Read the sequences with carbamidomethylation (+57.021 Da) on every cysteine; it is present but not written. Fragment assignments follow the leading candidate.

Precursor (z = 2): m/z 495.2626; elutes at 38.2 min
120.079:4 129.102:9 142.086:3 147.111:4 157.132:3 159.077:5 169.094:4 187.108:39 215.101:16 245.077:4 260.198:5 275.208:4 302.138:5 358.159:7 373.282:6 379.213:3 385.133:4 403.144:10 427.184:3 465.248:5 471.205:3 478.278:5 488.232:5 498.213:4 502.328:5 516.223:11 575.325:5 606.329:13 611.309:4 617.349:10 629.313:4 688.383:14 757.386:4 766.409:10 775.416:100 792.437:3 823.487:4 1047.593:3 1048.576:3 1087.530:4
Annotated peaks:
| m/z | ion |
|---|---|
| 129.102 | y1-H2O |
| 147.111 | y1 |
| 159.077 | internal SA |
| 187.108 | a2 |
| 215.101 | b2 |
| 245.077 | internal DE |
| 260.198 | y2 |
| 302.138 | b3 |
| 358.159 | internal DEL |
| 373.282 | y3 |
| 379.213 | y7-H2O++ |
| 403.144 | internal SADE |
| 502.328 | y4 |
| 617.349 | y5 |
| 688.383 | y6 |
| 775.416 | y7 |
Matches:
#1 DVSADELLK (near certain)
Chemical formula: C42H72N10O17
Share of listed intensity explained: 67%
Bond coverage: 7 of 8
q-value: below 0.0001
Neutral mass: 988.511 Da
Stretches of unproven order: D1-V2

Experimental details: Sample source (organism): Cyprinus carpio. The study examines how common carp skin mucus proteins change after exposure to the ciliate parasite Ichthyophthirius multifiliis. Fish were exposed by cohabitation with naturally infected gourami, and their skin mucus was sampled at 1 and 9 days post-exposure, alongside non-exposed controls (3 fish per group). Sample details: material: skin mucus; treatment: non-exposed control; group: non-exposed control. Digestion was done with trypsin. Instrument: TripleTOF 5600.